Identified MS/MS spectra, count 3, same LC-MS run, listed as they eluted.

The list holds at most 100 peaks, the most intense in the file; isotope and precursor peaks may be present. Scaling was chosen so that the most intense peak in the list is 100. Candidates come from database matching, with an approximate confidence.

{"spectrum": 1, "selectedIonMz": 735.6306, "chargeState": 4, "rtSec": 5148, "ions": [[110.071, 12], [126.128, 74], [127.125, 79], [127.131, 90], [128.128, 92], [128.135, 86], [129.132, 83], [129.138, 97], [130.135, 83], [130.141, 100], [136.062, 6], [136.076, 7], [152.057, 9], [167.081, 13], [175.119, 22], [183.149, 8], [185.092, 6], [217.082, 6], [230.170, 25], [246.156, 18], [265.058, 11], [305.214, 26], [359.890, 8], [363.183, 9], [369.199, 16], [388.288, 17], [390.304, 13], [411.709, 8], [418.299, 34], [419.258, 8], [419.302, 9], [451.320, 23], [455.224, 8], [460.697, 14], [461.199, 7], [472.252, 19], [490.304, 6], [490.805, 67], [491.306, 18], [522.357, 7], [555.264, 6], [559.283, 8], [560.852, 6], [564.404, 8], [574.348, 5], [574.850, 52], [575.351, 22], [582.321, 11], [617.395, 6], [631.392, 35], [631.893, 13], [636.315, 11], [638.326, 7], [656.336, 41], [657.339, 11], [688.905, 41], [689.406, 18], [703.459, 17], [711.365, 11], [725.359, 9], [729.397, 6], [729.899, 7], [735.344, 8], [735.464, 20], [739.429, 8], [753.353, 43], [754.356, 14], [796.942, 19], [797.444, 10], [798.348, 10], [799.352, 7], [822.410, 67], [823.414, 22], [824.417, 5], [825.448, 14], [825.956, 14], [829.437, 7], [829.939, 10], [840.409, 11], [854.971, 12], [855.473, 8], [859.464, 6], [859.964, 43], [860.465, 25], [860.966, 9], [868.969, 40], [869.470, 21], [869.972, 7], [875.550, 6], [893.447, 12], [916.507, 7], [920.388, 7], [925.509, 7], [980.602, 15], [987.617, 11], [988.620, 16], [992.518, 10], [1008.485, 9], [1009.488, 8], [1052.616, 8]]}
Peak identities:
175.119  y(1) +R
369.199  y(3) +GH
555.264  y(5) +AD
798.348  y(7) +NE
1008.485  y(9) +PL
419.258  b(1) +[+304.2071]-N
582.321  b(2) +Y
711.365  b(3) +E
840.409  b(4) +E
729.397  b(7)++ +NAK[+304.2071]
829.437  b(9)++ +AE
110.071  immonium H
136.076  immonium Y
305.214  whole tag
126.128  reporter
127.125  reporter
127.131  reporter
128.128  reporter
128.135  reporter
129.132  reporter
129.138  reporter
130.135  reporter
130.141  reporter
729.899  b(7)++ isotope
799.352  y(7) isotope
829.939  b(9)++ isotope
1009.488  y(9) isotope
Peptide call: [+304.2071]-NYEENAK[+304.2071]AELASPLNEADGHR as its M+3 isotope
Conf.: 98%
Next best: none close
Theoretical neutral mass: 2935.4921 Da
Protein match: BBSome complex member BBS2 (BBS2, Q9BXC9)
Protein positions: 354-374
Organism: Homo sapiens
Neutral mass: 2938.493 Da (M+3 peak)
Stretches of unproven order: N5-K7, A8-E9, L10-S12, P13-L14, N15-E16, A17-D18, G19-H20

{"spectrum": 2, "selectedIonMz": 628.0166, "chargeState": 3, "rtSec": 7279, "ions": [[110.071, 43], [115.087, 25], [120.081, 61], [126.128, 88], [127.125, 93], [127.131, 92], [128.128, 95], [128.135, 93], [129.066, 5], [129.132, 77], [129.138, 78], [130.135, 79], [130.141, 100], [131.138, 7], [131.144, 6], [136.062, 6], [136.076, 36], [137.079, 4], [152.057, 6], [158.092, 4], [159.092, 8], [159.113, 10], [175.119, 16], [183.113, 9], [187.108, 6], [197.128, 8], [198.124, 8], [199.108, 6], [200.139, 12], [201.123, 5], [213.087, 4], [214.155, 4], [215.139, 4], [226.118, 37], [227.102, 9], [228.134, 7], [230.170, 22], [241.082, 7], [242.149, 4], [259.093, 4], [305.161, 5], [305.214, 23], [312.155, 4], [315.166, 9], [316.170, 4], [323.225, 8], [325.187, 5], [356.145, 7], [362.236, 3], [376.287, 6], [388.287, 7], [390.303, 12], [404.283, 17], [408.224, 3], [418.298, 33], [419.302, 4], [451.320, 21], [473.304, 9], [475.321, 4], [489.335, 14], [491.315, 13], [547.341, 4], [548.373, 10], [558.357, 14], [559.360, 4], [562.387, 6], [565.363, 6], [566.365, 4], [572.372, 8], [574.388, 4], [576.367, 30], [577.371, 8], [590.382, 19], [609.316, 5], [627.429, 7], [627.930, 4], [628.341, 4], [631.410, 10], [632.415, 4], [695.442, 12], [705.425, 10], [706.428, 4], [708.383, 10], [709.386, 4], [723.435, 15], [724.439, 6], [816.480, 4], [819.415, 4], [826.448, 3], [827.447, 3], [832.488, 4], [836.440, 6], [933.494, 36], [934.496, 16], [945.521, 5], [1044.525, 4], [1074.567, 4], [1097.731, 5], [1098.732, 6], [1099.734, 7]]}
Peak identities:
175.119  y(1) +R
609.316  y(4) +TWF
305.161  y(4)++
708.383  y(5) +V
836.440  y(6) +Q
933.494  y(7) +P
418.298  b(1) +[+304.2071]-I
489.335  b(2) +A
576.367  b(3) +S
723.435  b(4) +F
158.092  y(1)-NH3
819.415  y(6)-NH3
1044.525  y(8)-NH3
558.357  b(3)-H2O
705.425  b(4)-H2O
390.303  a(1)
548.373  a(3)
695.442  a(4)
325.187  int PQV
120.081  immonium F
159.092  immonium W
305.214  whole tag
126.128  reporter
127.125  reporter
127.131  reporter
128.128  reporter
128.135  reporter
129.132  reporter
129.138  reporter
130.135  reporter
130.141  reporter
131.138  reporter
131.144  reporter
419.302  b(1) isotope
559.360  b(3)-H2O isotope
577.371  b(3) isotope
706.428  b(4)-H2O isotope
709.386  y(5) isotope
724.439  b(4) isotope
934.496  y(7) isotope
Peptide call: [+304.2071]-IASFPQPQVTWFR as its M+1 isotope
Conf.: 99%
Next best: none close
Theoretical neutral mass: 1880.0269 Da
Protein match: Protein sidekick-2 (SDK2, Q58EX2)
Protein positions: 137-149
Organism: Homo sapiens
Neutral mass: 1881.028 Da (M+1 peak)
Stretches of unproven order: P5-Q6, T10-F12

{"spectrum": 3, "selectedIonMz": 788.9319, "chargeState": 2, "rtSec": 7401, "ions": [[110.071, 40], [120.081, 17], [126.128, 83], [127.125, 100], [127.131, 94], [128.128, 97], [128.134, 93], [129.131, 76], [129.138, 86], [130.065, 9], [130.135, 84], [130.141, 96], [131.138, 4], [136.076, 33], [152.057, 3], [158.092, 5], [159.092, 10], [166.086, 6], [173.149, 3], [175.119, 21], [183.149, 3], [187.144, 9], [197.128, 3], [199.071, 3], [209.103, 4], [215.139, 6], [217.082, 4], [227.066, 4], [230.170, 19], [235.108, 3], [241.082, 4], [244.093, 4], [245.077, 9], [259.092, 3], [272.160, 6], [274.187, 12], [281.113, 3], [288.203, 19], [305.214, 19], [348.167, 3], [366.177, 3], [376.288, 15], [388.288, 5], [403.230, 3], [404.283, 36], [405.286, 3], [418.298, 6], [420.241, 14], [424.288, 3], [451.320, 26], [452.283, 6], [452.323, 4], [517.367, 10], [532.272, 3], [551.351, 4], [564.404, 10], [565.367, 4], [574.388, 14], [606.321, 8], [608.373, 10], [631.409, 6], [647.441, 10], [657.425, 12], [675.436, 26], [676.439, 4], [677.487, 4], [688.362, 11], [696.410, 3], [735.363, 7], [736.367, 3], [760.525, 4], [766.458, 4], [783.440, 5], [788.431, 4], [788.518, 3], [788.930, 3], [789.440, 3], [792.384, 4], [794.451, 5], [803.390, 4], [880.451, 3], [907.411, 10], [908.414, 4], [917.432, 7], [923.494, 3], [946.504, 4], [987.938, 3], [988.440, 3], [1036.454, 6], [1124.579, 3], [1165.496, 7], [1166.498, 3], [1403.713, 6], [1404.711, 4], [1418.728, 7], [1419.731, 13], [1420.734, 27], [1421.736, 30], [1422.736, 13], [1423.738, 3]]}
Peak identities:
175.119  y(1) +R
274.187  y(2) +V
403.230  y(3) +E
880.451  y(7)
1124.579  y(9) +LM
452.283  b(1) +[+304.2071]-F
565.367  b(2) +L
696.410  b(3) +M
783.440  b(4) +S
946.504  b(5) +Y
158.092  y(1)-NH3
424.288  a(1)
788.431  prec++
120.081  immonium F
136.076  immonium Y
305.214  whole tag
126.128  reporter
127.125  reporter
127.131  reporter
128.128  reporter
128.134  reporter
129.131  reporter
129.138  reporter
130.135  reporter
130.141  reporter
131.138  reporter
788.930  prec++ isotope
Peptide call: [+304.2071]-FLMSYLNEVR as its M+1 isotope
Conf.: 95%
Next best: none close
Theoretical neutral mass: 1574.8451 Da
Protein match: Transforming growth factor-beta receptor-associated protein 1 (TGFBRAP1, Q8WUH2)
Protein positions: 427-436
Organism: Homo sapiens
Neutral mass: 1575.849 Da (M+1 peak)
Stretches of unproven order: L6-N7

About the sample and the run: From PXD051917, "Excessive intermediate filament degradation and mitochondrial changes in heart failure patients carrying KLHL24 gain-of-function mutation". The sample is from Homo sapiens. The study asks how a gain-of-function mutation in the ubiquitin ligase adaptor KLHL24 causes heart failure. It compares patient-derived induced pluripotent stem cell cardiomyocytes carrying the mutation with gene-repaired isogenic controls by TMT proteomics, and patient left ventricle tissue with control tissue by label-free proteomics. Proteolysis: trypsin. Recorded with HCD fragmentation (instrument: Orbitrap Exploris 480).